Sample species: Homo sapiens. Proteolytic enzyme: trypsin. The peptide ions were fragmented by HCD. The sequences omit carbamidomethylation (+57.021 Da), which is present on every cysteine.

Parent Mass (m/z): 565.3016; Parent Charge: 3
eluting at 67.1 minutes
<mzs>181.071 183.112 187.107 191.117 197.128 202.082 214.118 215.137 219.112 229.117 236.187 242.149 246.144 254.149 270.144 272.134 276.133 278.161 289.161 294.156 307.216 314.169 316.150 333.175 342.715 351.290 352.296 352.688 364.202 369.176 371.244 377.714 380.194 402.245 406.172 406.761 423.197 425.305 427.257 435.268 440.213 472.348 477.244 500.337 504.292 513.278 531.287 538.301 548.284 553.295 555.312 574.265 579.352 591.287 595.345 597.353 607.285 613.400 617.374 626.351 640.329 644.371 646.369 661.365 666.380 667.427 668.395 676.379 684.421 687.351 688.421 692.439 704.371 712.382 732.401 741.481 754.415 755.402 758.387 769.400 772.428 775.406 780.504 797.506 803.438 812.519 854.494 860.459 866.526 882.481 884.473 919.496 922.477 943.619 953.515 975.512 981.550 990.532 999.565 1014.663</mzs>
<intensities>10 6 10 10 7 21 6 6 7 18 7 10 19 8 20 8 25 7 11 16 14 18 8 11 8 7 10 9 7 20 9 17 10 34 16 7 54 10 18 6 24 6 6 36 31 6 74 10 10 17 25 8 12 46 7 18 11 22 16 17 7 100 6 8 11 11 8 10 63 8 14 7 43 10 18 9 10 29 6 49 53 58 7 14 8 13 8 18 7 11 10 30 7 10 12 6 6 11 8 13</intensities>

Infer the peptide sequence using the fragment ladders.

Precursor m/z 565.3016, charge 3+, neutral mass 1692.883 Da.

We read the y series from the C-terminus, starting from water plus a proton (19.018):
y2 289.161: +270.143 = possibly N + R (order not shown)
y3 402.245: +113.084 = L/I
y4 531.287: +129.042 = E
y5 644.371: +113.084 = L/I
y6 772.428: +128.057 = Q
y7 919.496: +147.068 = F
y8 990.532: +71.036 = A
Delta mass, final y ion to intact peptide (MH+): 703.36 = an open gap

Here is the b series, read from the N-terminus and starting from a proton (1.007):
b1 181.071: +180.064 = H with the terminal +43.01
b2 294.156: +113.085 = L/I
b3 423.197: +129.041 = E
b5 591.287: +168.090 = possibly A + P (order not shown)
b6 704.371: +113.084 = L/I
b7 775.406: +71.035 = A
b8 922.477: +147.071 = F

Together the steps give [Carbamyl]-HLE[168.090 Da]LAFQLEL[270.143 Da], with each open stretch written as its mass. Any L could be I.

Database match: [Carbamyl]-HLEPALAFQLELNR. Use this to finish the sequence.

The gap of 168.090 is PA, calculated 168.090.
The gap of 270.143 is NR, calculated 270.144.
Peptide mass: 1692.895 Da (calculated).

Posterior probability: 99%
Labelled peaks: 644.37: y_5 | 531.29: y_4 | 775.41: b_7 | 423.20: b_3 | 772.43: y_6 | 591.29: b_5 | 704.37: b_6 | 402.25: y_3 | 919.50: y_7 | 755.40: y_6-NH3 | 377.71: y_6-H2O^2+ | 294.16: b_2 | 289.16: y_2 | 990.53: y_8 | 754.42: y_6-H2O | 181.07: b_1 | 676.38: a_6 | 352.69: b_6^2+ | 272.13: y_2-NH3 | 922.48: b_8 | 513.28: y_4-H2O